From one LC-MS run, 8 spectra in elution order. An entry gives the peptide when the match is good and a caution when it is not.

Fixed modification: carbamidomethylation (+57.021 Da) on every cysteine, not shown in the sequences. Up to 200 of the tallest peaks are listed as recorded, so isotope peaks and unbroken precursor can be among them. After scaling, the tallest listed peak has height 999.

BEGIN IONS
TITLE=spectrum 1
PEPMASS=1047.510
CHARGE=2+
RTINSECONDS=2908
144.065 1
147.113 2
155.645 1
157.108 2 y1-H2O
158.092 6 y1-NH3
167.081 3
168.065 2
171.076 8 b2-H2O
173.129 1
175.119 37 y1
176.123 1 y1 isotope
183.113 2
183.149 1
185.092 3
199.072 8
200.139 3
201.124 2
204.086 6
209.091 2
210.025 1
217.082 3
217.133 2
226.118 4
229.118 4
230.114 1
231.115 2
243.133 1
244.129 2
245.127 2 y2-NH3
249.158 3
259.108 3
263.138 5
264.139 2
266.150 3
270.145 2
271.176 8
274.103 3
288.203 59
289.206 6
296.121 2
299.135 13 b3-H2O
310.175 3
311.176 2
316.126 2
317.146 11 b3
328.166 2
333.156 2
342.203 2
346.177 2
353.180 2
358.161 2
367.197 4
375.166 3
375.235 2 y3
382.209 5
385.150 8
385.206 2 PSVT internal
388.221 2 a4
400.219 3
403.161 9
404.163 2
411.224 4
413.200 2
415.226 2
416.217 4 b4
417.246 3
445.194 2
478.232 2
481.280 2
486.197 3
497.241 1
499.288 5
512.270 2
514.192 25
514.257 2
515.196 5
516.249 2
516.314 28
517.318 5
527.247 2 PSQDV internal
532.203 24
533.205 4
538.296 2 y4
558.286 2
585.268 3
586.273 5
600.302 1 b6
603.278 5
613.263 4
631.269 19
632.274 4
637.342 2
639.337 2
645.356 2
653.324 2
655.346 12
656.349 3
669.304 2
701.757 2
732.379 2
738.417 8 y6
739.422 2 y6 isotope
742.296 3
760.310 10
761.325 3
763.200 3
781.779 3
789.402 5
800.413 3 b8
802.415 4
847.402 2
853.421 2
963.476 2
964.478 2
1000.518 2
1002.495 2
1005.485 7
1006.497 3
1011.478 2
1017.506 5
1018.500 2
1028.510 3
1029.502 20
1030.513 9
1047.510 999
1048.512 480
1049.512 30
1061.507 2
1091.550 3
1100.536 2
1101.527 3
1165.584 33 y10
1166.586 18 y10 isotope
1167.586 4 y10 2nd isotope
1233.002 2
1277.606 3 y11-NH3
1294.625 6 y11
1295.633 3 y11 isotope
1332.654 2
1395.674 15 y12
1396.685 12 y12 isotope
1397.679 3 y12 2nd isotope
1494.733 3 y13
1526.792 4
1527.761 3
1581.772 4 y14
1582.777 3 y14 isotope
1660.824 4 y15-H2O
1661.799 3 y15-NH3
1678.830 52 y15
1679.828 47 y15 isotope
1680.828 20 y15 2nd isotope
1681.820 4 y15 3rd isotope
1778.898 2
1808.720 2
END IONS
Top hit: STQVPSVTEPSQDVTYLSR, very likely, 90%
Monoisotopic mass: 2093.0277 Da | Bond coverage: 11 of 18 | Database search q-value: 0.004

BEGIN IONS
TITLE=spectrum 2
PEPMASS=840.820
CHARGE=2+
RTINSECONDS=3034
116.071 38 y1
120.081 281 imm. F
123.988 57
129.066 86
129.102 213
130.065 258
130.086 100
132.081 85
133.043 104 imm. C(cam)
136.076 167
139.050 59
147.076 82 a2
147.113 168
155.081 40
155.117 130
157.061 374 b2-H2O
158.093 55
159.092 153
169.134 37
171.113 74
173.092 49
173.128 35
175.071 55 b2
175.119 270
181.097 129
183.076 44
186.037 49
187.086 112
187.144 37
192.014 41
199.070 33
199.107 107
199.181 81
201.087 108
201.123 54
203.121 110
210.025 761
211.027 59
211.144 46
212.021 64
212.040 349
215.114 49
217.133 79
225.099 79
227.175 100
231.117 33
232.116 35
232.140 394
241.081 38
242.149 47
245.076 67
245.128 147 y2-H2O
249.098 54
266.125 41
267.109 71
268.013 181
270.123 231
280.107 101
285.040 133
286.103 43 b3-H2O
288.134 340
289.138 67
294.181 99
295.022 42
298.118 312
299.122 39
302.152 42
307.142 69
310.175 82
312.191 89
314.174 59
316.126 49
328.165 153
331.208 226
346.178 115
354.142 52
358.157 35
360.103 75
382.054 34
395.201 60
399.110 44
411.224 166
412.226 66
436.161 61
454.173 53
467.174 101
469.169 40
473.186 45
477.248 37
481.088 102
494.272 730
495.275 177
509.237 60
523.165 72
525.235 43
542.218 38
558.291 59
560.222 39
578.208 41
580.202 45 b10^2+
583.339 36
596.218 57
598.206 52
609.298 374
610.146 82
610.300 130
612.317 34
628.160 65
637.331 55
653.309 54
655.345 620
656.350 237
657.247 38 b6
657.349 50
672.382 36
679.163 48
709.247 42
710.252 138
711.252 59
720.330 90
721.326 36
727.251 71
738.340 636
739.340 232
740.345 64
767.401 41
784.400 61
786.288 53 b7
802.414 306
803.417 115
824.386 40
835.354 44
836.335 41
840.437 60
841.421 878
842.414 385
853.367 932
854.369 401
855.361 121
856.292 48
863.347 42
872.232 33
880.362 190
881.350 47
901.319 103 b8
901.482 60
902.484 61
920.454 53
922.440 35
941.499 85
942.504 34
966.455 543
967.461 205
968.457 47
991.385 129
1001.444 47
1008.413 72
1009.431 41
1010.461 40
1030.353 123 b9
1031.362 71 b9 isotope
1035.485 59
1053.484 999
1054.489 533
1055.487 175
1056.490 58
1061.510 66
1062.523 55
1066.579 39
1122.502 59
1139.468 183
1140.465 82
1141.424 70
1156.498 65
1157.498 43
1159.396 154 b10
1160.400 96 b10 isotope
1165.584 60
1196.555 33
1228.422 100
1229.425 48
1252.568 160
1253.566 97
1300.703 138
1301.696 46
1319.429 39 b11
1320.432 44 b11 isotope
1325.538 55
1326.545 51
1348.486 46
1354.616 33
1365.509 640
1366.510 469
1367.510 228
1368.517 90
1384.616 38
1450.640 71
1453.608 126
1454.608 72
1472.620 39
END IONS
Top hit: SSEESHEDEECVFP, toss-up, 55%

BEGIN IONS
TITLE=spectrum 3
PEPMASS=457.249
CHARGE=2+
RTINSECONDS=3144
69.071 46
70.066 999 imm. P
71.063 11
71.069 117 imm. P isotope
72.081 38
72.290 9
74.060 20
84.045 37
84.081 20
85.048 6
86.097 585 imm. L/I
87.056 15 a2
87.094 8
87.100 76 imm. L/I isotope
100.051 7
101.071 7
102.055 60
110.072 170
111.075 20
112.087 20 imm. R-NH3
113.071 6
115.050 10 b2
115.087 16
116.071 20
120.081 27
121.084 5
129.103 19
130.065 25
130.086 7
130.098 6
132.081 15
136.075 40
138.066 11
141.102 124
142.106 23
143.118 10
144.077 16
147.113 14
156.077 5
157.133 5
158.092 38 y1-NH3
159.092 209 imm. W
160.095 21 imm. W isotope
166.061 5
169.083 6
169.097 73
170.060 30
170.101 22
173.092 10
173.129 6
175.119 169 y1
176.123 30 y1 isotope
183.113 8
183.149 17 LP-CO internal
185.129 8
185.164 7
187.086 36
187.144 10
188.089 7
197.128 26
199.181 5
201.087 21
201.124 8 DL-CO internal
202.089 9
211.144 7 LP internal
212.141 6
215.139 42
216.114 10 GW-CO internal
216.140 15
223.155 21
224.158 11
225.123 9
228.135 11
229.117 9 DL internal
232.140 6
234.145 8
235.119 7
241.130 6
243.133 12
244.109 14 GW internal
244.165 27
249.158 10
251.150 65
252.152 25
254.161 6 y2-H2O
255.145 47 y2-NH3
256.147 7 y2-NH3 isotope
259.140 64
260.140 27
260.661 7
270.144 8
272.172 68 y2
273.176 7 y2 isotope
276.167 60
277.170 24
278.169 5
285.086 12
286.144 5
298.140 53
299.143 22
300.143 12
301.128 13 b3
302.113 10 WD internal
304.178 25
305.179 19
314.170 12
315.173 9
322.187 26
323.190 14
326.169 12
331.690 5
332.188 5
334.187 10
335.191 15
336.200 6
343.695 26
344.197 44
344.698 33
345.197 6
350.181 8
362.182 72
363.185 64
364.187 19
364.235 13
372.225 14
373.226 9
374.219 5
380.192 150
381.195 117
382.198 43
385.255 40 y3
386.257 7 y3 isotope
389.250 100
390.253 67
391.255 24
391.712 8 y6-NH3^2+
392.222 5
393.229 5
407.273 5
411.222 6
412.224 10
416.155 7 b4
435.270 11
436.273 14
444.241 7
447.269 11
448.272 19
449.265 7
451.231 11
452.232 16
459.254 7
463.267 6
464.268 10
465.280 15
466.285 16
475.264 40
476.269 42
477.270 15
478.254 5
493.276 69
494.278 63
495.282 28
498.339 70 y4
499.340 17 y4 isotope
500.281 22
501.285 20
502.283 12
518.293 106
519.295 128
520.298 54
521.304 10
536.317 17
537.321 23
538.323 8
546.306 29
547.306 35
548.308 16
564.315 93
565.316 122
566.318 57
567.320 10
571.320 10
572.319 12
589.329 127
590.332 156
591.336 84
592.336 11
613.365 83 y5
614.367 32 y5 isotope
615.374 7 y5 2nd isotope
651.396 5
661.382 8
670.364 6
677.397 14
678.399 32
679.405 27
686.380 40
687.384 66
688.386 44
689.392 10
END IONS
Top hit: GGWDLLPR, likely, 70%

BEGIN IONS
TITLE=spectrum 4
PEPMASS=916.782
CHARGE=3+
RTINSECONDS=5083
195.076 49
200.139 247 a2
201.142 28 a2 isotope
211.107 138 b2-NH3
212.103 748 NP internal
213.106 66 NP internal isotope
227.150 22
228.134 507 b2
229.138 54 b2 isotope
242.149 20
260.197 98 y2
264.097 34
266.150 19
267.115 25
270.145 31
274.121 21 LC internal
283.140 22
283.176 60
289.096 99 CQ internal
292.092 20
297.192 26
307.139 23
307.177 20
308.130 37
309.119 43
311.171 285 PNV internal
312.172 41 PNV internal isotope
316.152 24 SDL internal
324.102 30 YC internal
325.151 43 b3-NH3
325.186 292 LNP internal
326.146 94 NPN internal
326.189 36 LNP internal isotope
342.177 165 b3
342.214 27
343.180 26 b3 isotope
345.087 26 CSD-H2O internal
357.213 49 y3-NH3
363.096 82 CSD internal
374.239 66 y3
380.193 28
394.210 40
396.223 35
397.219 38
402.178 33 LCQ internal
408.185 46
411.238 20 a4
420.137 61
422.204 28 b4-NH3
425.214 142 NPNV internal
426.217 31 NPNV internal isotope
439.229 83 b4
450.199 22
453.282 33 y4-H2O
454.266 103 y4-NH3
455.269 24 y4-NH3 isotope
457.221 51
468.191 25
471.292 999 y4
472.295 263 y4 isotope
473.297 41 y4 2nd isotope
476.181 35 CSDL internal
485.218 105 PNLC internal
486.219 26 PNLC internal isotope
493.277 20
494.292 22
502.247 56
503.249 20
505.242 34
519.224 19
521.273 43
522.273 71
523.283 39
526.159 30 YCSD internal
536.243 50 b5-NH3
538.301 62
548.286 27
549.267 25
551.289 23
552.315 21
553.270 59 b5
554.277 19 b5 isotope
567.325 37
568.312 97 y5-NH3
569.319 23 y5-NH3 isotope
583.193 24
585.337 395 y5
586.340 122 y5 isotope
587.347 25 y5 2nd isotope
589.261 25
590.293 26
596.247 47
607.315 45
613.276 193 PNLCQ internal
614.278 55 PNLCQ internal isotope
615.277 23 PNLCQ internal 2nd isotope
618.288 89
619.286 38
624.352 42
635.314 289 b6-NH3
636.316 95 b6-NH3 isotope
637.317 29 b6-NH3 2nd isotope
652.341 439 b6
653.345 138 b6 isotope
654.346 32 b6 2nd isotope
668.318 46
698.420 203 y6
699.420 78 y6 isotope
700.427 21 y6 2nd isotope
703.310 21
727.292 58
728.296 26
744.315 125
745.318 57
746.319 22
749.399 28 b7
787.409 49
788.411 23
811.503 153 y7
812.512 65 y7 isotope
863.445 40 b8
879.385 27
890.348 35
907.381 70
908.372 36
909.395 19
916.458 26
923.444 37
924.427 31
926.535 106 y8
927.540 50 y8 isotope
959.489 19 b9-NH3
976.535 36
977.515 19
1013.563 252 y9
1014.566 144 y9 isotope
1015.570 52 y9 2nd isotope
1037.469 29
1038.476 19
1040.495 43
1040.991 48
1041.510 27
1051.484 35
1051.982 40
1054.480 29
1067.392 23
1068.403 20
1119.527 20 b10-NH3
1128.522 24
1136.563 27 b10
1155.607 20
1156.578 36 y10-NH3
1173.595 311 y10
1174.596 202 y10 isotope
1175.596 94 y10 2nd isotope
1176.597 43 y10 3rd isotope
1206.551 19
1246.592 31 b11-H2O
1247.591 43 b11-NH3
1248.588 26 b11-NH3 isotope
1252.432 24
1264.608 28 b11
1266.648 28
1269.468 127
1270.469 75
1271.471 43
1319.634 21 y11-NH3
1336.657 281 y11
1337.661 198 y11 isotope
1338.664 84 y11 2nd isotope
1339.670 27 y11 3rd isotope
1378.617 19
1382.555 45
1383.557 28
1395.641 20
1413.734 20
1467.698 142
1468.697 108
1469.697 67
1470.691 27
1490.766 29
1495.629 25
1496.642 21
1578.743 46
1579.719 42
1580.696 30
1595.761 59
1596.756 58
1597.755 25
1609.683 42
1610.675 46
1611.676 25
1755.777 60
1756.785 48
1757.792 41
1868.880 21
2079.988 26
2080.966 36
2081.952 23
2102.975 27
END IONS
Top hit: NLNPNVPNLCQM[+15.9949]YCSDLLNPNLK isolated at M+1, very likely, 85%
Monoisotopic mass: 2746.2877 Da | Bond coverage: 19 of 22 | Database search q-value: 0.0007

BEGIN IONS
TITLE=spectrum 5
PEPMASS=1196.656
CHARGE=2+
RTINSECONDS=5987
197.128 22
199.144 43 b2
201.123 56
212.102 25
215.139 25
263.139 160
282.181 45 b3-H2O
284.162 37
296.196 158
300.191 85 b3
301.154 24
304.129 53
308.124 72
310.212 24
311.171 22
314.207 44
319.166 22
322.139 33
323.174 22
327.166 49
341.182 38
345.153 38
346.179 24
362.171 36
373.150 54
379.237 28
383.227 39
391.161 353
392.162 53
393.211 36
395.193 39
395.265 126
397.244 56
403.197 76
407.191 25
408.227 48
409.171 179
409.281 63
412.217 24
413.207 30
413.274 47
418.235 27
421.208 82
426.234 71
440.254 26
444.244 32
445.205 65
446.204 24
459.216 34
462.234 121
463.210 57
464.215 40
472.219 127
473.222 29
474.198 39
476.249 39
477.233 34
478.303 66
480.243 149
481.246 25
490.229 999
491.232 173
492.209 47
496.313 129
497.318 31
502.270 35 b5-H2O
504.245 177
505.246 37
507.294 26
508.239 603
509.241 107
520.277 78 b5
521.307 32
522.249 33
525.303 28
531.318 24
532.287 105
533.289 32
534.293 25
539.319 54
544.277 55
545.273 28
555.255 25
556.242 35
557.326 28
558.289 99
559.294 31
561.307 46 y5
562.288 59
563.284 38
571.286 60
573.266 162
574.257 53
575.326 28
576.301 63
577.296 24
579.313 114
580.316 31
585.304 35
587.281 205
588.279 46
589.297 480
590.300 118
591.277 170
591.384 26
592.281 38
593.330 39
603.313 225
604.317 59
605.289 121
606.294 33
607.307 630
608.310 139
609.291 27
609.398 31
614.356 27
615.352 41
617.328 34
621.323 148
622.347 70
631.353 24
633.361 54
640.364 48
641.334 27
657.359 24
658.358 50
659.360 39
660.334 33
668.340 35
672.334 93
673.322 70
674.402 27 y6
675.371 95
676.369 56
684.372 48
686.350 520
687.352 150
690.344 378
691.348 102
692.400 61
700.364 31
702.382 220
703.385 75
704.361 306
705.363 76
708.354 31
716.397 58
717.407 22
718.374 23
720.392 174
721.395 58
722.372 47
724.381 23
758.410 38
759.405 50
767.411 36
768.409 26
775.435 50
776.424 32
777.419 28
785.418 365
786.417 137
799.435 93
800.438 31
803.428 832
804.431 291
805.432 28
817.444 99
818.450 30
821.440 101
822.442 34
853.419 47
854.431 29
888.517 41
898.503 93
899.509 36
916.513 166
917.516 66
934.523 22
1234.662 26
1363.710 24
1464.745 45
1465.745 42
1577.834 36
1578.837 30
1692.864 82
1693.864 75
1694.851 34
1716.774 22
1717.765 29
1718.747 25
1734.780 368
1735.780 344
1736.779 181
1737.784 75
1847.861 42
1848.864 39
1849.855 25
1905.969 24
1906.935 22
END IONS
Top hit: VVTYGMAN[+0.9840]LLTGPKRNLMALAR isolated at M+2, long shot, 30% or VVTYGMANLLTGPKRN[+0.9840]LMALAR isolated at M+2, long shot, 10%

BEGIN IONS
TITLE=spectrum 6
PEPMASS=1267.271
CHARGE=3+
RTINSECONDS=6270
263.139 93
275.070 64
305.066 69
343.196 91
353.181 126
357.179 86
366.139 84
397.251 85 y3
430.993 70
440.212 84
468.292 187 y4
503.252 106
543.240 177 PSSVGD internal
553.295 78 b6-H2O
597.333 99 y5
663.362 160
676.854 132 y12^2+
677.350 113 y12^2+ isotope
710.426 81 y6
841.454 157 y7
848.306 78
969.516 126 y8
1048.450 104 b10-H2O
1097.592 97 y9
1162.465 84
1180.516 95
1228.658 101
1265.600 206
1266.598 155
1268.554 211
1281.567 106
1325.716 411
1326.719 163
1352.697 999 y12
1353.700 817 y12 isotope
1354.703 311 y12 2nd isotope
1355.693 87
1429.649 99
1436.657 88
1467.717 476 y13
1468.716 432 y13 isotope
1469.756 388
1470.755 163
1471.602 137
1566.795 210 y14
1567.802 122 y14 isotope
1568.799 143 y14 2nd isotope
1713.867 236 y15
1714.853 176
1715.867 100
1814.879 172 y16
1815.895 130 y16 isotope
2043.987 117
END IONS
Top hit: SLPSSVGDCYSLNTFQDLTFVDPSAQQMLEAHIK isolated at M+1, very likely, 85%
Monoisotopic mass: 3797.7917 Da | Bond coverage: 12 of 33 | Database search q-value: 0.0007

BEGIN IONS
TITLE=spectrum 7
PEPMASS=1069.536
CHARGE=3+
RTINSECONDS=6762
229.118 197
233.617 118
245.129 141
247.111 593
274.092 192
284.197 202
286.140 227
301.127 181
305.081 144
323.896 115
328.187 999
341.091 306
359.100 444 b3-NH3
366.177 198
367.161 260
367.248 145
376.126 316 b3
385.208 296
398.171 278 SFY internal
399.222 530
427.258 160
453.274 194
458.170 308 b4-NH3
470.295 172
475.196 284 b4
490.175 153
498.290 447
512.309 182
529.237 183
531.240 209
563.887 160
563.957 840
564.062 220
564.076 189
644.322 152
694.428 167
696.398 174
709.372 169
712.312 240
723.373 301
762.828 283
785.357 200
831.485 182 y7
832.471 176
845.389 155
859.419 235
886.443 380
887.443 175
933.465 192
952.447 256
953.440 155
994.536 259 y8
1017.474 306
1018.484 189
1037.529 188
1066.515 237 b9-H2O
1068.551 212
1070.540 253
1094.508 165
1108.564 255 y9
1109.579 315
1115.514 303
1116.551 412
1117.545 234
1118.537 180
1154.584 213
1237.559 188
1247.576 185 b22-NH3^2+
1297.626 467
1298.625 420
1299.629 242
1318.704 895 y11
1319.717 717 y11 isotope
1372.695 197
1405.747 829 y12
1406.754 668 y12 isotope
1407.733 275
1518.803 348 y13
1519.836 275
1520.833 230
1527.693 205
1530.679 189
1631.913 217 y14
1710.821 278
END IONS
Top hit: QSCVVSFYLSTDGELLSPINYHFLSSLK isolated at M+2, very likely, 90%
Monoisotopic mass: 3203.5849 Da | Bond coverage: 9 of 27 | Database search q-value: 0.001

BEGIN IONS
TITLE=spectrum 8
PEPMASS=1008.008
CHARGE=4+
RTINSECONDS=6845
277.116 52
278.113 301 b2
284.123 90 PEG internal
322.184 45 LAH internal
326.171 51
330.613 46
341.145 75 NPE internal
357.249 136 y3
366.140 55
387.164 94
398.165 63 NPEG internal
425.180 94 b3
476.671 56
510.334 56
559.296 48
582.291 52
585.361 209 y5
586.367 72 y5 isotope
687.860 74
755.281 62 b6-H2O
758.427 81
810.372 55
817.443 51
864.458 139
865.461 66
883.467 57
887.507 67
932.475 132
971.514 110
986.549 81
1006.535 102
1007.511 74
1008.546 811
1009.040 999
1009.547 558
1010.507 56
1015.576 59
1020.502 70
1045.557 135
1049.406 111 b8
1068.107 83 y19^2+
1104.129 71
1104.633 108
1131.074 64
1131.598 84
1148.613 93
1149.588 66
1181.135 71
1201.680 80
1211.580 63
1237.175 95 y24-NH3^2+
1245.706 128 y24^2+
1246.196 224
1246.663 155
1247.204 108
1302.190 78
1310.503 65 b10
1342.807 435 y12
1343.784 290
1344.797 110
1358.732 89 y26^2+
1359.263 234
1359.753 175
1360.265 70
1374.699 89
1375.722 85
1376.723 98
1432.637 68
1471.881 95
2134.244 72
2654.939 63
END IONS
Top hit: YNFTCSFEFNPEGGGIALDDLAHKPVFLTVTEVLPK isolated at M+3, very likely, 90%
Monoisotopic mass: 4024.9921 Da | Bond coverage: 9 of 35 | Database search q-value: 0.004

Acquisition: This one is from Ovis aries. Label-free shotgun proteomics of sperm from tropically adapted hair rams classified as high or low semen freezability based on the loss of post-thaw motility. Each ram contributed two pooled sperm samples, from odd- and even-numbered collection days, each run in technical duplicate. The aim was to find proteins linked to sperm cryotolerance. Experimental condition: strain: hair sheep. Proteins were cut into peptides with trypsin. Run on Q Exactive Plus.